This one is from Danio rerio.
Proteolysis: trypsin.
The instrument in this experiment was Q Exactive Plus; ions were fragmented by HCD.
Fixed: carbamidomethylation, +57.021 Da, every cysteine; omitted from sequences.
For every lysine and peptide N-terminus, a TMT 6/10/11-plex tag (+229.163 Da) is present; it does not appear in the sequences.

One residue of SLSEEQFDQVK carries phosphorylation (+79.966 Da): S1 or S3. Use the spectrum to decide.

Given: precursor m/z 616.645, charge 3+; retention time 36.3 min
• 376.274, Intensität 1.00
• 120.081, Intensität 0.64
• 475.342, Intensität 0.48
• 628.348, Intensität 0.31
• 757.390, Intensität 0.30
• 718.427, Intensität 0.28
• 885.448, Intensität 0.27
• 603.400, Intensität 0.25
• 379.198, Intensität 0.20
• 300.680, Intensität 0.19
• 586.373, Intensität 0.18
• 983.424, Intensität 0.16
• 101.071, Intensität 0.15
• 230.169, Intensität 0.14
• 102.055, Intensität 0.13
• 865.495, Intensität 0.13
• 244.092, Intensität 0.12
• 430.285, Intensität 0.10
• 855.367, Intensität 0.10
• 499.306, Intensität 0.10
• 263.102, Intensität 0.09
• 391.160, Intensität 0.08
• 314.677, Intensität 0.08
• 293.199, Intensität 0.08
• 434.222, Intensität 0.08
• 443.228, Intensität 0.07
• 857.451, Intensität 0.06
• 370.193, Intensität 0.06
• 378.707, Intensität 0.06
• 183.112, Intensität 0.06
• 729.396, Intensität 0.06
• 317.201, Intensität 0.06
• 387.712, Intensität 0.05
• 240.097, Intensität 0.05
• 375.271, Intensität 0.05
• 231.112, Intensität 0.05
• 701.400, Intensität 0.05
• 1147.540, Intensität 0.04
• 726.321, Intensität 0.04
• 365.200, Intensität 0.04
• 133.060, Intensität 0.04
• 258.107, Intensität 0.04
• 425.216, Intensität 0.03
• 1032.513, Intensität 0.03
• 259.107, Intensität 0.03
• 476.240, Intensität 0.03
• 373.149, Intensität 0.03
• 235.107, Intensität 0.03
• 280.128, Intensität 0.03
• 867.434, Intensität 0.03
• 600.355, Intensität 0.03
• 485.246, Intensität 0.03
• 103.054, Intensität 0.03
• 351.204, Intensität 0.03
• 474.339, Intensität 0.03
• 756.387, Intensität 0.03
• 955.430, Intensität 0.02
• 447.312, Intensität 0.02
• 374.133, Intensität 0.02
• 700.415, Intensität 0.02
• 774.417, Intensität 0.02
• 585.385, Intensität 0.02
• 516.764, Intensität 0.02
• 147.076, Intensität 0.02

ion(s): b1 at 317.201 and b2 at 430.285 | fits: S3 | does not fit: S1. Site assignment: S3 (SLS[+79.9663]EEQFDQVK).

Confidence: 99%
Annotated peaks:
mz,ion
101.07,immonium Q
102.06,immonium E
120.08,immonium F
230.17,tag ion
235.11,int FD-CO
240.10,int EQ-H2O
244.09,int DQ
258.11,int EQ
263.10,int FD
317.20,b1
351.20,y4-NH3^2
376.27,y1
391.16,int QFD
430.29,b2
475.34,y2
499.31,b3-H3PO4
586.37,y3-NH3
603.40,y3
628.35,b4-H3PO4
700.42,y4-H2O
701.40,y4-NH3
718.43,y4
726.32,b4
757.39,b5-H3PO4
855.37,b5
865.50,y5
885.45,b6-H3PO4
955.43,a6
983.42,b6
1032.51,b7-H3PO4
1147.54,b8-H3PO4